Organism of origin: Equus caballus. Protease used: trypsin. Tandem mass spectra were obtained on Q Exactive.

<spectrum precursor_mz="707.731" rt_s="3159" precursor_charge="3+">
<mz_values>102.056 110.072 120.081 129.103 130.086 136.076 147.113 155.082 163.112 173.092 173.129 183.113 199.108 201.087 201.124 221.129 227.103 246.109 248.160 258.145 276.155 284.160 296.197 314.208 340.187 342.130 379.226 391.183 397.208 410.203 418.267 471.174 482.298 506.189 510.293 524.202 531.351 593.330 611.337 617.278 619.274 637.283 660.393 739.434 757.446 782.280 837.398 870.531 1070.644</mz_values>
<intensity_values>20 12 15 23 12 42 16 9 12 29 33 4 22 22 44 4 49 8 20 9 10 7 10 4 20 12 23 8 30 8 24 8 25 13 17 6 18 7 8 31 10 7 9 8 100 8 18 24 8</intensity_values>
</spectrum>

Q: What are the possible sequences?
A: LSISGTYDLTSILPELGITK
Confidence in the match: 99%

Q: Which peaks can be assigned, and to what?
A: 102.056 is E immonium; 129.103 is y1-H2O; 130.086 is y1-NH3; 136.076 is Y immonium; 147.113 is y1; 173.129 is a2; 183.113 is b2-H2O; 199.108 is int PE-CO; 201.124 is b2; 227.103 is int PE; 246.109 is int SGT; 248.160 is y2; 258.145 is int ISG; 296.197 is b3-H2O; 314.208 is b3; 340.187 is int LPE; 379.226 is y7++; 397.208 is int PELG; 418.267 is y4; 510.293 is int PELGI; 531.351 is y5; 611.337 is int PELGIT; 660.393 is y6; 739.434 is y7-H2O; 757.446 is y7; 837.398 is b8; 870.531 is y8; 1070.644 is y10

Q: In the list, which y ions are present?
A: y1, y2, y4, y5, y6, y7, y8 and y10.

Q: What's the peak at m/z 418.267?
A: The annotation at m/z 418.267 is y4, which stands for the last 4 residues (GITK), charge 1+.

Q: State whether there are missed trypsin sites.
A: None.